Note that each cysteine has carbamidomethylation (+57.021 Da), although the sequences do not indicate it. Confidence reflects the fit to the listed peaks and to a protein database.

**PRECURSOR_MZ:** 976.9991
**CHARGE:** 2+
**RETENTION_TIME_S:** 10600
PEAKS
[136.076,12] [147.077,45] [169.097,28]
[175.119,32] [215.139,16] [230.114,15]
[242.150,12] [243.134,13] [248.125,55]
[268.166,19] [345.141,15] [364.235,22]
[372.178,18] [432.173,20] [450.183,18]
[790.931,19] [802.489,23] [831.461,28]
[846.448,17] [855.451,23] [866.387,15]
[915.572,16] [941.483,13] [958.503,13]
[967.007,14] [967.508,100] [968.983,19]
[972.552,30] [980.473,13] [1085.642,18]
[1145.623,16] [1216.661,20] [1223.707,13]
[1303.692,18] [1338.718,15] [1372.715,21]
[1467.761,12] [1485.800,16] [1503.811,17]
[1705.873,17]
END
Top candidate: LLHPELVIDDASSLSDTQ
Estimated probability: 99%
Close rivals: -
Mods: none; Calculated monoisotopic mass: 1951.9739 Da; Precursor mass error: +5.0 ppm; Matched intensity: 44%; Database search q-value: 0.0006
Annotation: y1 (147.077) | internal-EL-CO (215.139) | y2-H2O (230.114) | internal-EL (243.134) | y2 (248.125) | y3-H2O (345.141) | b3 (364.235) | y4-H2O (432.173) | y4 (450.183) | b7 (802.489) | b8 (915.572) | b10 (1145.623) | b11 (1216.661) | b12 (1303.692) | b13-H2O (1372.715) | b14-H2O (1485.800) | b14 (1503.811) | b16 (1705.873)

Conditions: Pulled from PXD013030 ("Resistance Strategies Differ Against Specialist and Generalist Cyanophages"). The sample: organism: Synechococcus; treatment: cyanophage infection. The peptides result from digestion with trypsin. Measured on Q Exactive (HCD).